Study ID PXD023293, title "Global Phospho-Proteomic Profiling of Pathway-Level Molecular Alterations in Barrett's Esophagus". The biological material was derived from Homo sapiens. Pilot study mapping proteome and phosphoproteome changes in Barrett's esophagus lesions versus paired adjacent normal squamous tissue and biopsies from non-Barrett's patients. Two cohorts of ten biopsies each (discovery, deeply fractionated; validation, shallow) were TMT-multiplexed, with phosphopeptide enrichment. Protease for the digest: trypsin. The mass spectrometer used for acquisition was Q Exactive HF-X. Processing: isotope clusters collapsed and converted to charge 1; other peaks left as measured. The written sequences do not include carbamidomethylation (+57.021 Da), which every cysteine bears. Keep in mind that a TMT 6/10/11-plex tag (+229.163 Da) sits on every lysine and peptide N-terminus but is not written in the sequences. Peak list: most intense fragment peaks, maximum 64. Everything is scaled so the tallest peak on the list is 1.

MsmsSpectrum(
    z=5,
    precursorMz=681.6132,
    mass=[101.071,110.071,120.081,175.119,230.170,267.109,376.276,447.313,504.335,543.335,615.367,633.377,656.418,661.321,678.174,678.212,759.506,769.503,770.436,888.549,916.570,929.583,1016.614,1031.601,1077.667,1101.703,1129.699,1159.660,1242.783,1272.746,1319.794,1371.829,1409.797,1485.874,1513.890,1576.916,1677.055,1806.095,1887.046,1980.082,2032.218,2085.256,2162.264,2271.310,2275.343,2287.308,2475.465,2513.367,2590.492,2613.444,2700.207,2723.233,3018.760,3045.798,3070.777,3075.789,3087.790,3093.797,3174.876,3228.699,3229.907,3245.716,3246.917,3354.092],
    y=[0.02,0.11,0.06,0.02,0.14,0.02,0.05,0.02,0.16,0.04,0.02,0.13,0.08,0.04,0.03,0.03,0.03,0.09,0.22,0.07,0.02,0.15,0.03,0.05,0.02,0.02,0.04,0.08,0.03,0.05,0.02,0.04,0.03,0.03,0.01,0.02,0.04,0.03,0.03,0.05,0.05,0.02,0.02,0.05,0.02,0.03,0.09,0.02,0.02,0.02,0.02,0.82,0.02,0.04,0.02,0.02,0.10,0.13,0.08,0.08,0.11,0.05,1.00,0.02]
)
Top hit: QKVDSLLENLEKIEKEQSK
Confidence: 90%
Backbone bonds with an ion: 12 of 18 | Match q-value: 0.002 | Measured neutral mass: 3403.030 Da | Order not fixed by the main ion series: Q1-V3, I13-E14, K15-S18
Assignments: 376.276 -> y1 | 1077.667 -> y5 | 1319.794 -> y7 | 1677.055 -> y8 | 1806.095 -> y9 | 2162.264 -> y12 | 2275.343 -> y13 | 2475.465 -> y15 | 2590.492 -> y16 | 929.583 -> b4 | 1016.614 -> b5 | 1129.699 -> b6 | 1242.783 -> b7 | 1371.829 -> b8 | 1485.874 -> b9 | 2085.256 -> b12 | 1101.703 -> a6 | 678.212 -> p-NH3^5+ | 101.071 -> imm Q | 230.170 -> tag ion